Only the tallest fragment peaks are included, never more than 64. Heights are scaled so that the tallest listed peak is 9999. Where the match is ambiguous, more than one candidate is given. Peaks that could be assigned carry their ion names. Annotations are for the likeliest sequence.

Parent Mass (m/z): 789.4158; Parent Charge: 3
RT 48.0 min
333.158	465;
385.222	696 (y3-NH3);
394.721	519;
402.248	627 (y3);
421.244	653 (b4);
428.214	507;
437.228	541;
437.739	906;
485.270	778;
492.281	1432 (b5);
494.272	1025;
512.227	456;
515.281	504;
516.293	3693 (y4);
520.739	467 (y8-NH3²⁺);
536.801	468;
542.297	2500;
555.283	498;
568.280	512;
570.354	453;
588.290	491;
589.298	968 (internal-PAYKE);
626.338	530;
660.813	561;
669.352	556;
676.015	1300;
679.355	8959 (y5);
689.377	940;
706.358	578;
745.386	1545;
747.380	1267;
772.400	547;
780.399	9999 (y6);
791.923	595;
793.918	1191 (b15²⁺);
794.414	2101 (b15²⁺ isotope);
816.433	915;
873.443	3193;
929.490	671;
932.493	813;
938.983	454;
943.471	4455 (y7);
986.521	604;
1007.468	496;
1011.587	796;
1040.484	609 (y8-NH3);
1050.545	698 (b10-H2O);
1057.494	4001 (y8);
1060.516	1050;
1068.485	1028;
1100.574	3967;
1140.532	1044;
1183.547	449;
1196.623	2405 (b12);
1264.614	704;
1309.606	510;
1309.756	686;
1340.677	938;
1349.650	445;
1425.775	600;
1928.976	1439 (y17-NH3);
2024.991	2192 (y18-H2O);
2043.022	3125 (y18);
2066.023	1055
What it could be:
- (-17.03)-QVLPAYKEVGAGLNYTYNNLR | 99%
Elemental formula: C108H164N28O32
Calculated monoisotopic mass: 2365.2066 Da
Precursor mass error: +8.0 ppm
Bonds covered: 10 of 20
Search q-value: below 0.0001
Precursor neutral mass: 2365.226 Da
Residues the ladder does not order: Q1-L3, Y6-G12, N19-R21

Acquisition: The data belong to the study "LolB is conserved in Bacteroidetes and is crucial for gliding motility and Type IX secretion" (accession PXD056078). Species: Flavobacterium johnsoniae. enzyme=trypsin. MS instrument: timsTOF Pro.